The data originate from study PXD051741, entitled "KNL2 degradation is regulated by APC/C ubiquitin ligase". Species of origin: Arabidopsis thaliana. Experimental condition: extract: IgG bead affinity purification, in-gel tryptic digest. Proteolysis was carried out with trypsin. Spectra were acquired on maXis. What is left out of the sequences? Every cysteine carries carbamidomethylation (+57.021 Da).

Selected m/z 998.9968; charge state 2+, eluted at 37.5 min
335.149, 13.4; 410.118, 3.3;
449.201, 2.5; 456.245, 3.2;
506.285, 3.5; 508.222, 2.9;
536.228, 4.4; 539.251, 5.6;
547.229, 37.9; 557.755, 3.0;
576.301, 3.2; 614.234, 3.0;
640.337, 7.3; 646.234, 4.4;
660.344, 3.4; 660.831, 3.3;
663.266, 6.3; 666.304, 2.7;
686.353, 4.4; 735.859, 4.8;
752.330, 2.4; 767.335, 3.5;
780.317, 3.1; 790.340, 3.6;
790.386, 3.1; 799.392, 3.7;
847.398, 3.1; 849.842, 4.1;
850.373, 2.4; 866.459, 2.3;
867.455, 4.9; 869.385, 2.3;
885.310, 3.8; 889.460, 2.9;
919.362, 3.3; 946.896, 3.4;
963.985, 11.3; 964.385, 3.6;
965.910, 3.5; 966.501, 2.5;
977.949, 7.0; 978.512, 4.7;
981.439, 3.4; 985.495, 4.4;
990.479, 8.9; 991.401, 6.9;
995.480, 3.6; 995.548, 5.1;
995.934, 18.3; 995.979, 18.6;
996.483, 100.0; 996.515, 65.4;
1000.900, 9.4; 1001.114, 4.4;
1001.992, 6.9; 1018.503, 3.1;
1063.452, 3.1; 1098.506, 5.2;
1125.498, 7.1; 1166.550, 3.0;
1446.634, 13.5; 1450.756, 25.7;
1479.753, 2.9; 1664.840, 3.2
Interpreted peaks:
- y2, 335.149
- y4, 547.229
- b6, 640.337
- b14, 1450.756
- precursor-NH3^2, 990.479
Putative peptide: IGRPTDNGQIGIIDPDCR (confidence 60%)
Measured neutral mass: 1995.979 Da